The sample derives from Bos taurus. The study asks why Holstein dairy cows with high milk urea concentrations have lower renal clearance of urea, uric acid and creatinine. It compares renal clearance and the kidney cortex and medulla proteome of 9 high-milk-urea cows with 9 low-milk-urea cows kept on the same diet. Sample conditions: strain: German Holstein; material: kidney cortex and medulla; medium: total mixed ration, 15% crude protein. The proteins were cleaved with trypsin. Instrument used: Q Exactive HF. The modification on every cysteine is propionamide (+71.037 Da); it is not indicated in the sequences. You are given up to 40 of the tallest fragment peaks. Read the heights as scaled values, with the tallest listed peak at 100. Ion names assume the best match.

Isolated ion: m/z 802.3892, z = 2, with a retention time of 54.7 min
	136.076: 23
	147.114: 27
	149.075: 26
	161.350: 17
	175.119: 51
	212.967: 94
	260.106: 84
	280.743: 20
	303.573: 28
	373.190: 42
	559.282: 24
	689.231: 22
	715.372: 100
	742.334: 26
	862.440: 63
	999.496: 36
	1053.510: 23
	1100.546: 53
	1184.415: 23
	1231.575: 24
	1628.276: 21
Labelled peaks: 175.119 y1, 715.372 y7, 862.440 y8, 999.496 y9, 1100.546 y10, 260.106 b2, 373.190 b3, 742.334 b6
Assignment: MQIMTHFPGAISDR (high)
Modifications: none; Theoretical neutral mass: 1602.7647 Da; Mass error: -0.5 ppm; Explained intensity: 55%; Backbone bonds with an ion: 7 of 13; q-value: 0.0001; Protein match: D-beta-hydroxybutyrate dehydrogenase, mitochondrial (BDH1, Q02337); Position in protein: 327-340; Neutral mass: 1602.764 Da; Order taken from the database: M1-Q2, P8-D13